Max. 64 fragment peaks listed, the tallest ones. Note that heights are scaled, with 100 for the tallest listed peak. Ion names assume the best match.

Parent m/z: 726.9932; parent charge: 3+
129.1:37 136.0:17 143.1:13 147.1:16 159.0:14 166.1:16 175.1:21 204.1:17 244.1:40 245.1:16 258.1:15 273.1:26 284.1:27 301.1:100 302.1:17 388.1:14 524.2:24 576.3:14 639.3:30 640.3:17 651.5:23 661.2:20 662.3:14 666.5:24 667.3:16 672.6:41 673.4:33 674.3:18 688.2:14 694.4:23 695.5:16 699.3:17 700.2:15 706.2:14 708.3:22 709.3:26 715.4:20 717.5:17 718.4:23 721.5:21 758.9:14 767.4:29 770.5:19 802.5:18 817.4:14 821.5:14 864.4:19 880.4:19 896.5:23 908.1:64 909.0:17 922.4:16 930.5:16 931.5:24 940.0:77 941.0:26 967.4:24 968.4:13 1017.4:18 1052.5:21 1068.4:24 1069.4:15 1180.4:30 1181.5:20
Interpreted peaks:
175.1 → y1 +R
524.2 → y4 +YVS
639.3 → y5 +D
767.4 → y6 +K
880.4 → y7 +L
967.4 → y8 +S
1068.4 → y9 +T
758.9 → y13++
802.5 → y14++ +S
896.5 → y16++ +ST
940.0 → y17++ +S
301.1 → b2 +YH
388.1 → b3 +S
576.3 → b5 +ST
244.1 → y2-H2O
273.1 → a2
672.6 → y18+++ or y11++
136.0 → imm. Y
968.4 → y8 13C
1069.4 → y9 13C
Suggested sequence: YHSSTSGDEM(+15.99)TSLKDYVSR - 99%
Theoretical neutral mass: 2177.9535 Da; Mass error: +1.9 ppm; Share of listed intensity explained: 39%; Backbone bonds with an ion: 11 of 18; Protein match: Histidine kinase/HSP90-like ATPase domain-containing protein (A0A913WZW4); Protein positions: 457-475; Species: Exaiptasia diaphana; Neutral mass: 2177.958 Da; Order taken from the database: Y1-H2, S4-T5, G7-M10, Y16-S18

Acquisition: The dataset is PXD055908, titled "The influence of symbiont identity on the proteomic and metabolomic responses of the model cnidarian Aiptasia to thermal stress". Sampled organism(s): Exaiptasia diaphana. The digesting enzyme was trypsin. Instrument and fragmentation method: Orbitrap Fusion Lumos, HCD. Fragment m/z values are accurate only to about 0.5.